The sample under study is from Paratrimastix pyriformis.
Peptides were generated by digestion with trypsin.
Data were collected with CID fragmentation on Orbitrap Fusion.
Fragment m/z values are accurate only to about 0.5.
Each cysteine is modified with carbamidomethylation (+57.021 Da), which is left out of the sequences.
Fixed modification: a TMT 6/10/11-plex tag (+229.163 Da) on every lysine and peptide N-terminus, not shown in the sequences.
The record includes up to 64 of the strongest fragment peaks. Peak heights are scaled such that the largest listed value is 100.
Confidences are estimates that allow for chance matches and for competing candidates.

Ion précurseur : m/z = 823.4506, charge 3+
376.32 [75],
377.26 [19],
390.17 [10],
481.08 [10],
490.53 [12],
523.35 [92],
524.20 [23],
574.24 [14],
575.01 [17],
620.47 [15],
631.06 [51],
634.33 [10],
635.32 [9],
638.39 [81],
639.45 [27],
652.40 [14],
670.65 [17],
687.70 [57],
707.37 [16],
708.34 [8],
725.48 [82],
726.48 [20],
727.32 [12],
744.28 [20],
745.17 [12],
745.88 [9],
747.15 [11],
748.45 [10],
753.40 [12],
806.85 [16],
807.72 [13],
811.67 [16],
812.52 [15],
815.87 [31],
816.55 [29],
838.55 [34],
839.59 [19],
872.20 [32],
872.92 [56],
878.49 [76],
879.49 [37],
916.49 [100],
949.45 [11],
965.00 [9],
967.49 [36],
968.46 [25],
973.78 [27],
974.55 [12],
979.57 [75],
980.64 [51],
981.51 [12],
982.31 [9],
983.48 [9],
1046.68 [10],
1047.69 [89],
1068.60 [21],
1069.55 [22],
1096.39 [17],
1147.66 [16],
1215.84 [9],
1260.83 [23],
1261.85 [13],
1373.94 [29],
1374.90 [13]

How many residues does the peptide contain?
It contains 17 residues.

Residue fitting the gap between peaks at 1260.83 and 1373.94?
The residue mass of leucine or isoleucine (L/I) is 113.08, which matches the gap of 113.11.

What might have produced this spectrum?
CPFLMTPALLQELSDFK
Confidence: almost certain, 99%

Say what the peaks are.
376.32 (y1); 377.26 (y1 iso1); 390.17 (b1); 523.35 (y2); 524.20 (y2 iso1); 631.06 (b9++); 634.33 (b3); 638.39 (y3); 639.45 (y3 iso1); 687.70 (b10++); 725.48 (y4); 726.48 (y4 iso1); 815.87 (b12++); 838.55 (y5); 839.59 (y5 iso1); 872.92 (b13++); 878.49 (b5); 879.49 (b5 iso1); 916.49 (b14++); 967.49 (y6); 968.46 (y6 iso1); 973.78 (b15++); 979.57 (b6); 980.64 (b6 iso1); 1147.66 (b8); 1260.83 (b9); 1261.85 (b9 iso1); 1373.94 (b10); 1374.90 (b10 iso1)

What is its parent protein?
Protein SDA1 (PAPYR_3715, A0ABQ8UTD5), residues 412 to 428.